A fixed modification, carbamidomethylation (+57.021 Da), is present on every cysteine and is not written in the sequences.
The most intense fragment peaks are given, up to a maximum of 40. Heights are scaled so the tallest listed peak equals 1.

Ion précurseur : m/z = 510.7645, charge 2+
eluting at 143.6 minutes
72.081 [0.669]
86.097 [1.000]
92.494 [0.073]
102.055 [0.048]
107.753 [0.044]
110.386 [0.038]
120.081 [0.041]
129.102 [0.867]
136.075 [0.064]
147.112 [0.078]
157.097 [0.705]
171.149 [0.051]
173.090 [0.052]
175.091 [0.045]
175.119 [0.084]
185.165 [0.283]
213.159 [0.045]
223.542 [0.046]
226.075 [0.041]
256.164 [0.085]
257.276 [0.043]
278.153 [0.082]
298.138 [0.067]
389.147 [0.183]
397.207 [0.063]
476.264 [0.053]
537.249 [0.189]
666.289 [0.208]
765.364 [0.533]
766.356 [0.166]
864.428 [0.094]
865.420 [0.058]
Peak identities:
86.097 L/I immonium
129.102 a1
157.097 b1
72.081 V immonium
765.364 y6
666.289 y5
537.249 y4
389.147 VEC internal
864.428 y7
256.164 b2
278.153 y2
147.112 y1
102.055 E immonium
Call: (+43.01)-LVVECVMK
Est. probability: 99%
Other contenders: none found
Modified residues: carbamylation on the N-terminus | Calculated mass: 1019.5144 Da | Share of listed intensity explained: 78% | Source protein: Fatty acid-binding protein, adipocyte (FABP4, P15090) | Position in protein: 114-121 | Precursor neutral mass: 1019.514 Da | Residues whose order the peaks leave open: C5-V6

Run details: Species: Homo sapiens. For digestion, trypsin was used. Peptide fragmentation: HCD.